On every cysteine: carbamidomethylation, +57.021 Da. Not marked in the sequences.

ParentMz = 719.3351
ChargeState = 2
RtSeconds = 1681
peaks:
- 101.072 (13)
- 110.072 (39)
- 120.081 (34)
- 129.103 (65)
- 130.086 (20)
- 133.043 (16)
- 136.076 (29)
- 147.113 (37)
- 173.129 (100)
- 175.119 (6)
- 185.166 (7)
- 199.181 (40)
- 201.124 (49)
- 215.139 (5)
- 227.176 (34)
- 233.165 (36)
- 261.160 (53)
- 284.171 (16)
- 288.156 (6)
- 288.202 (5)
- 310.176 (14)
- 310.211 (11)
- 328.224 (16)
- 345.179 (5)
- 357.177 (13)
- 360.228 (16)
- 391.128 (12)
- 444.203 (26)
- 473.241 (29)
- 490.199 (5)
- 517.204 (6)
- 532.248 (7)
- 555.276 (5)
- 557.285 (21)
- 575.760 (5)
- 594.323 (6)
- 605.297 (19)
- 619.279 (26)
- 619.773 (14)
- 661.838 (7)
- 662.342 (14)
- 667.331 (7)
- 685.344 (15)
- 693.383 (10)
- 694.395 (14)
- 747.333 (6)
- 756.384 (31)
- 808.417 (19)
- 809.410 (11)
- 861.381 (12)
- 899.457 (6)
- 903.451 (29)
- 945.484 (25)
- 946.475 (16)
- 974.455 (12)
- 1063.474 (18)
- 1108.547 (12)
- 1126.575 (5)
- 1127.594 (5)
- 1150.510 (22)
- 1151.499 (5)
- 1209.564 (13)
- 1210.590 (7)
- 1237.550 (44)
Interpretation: SLSSCFAQLCHK
Estimated confidence: confident, 99%
Elemental formula: C60H96N18O19S2; Calculated mass: 1436.6541 Da; Mass error: +1.1 ppm; Explained intensity: 53%; Protein: Golgi-associated PDZ and coiled-coil motif-containing protein (GOPC, Q9HD26); Location: 72-83; Protein's organism: Homo sapiens; Neutral mass: 1436.656 Da; Residues the ladder does not order: S1-L2
Labelled peaks:
ion	m/z
imm. Q	101.07
imm. H	110.07
imm. F	120.08
y1-H2O+	129.10
y1-NH3+	130.09
imm. C(cam)	133.04
y1+	147.11
a2+	173.13
b2+	201.12
y2+	284.17
b3+	288.16
b4-H2O+	357.18
y3+	444.20
b5-H2O+	517.20
y8++	532.25
y4+	557.29
y9++	575.76
y10++	619.28
y5+	685.34
y6+	756.38
y7+	903.45
y8+	1063.47
y9+	1150.51
y10+	1237.55
Probably co-isolated: ILTYHDVGLNYK, 2+, precursor 718.38. Ions: b2+ 227.18, y2+ 310.18, b3+ 328.22, y5+ 594.32, y7+ 808.42, y8+ 945.48, y9+ 1108.55

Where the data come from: Sample species: Homo sapiens. Conditions of this sample: run type: fraction series; strain: Hep3B; material: cells; health: hepatocellular carcinoma; method: Q Exactive, data-dependent LC-MS/MS; fraction: fraction 11. Fragmentation was carried out by HCD.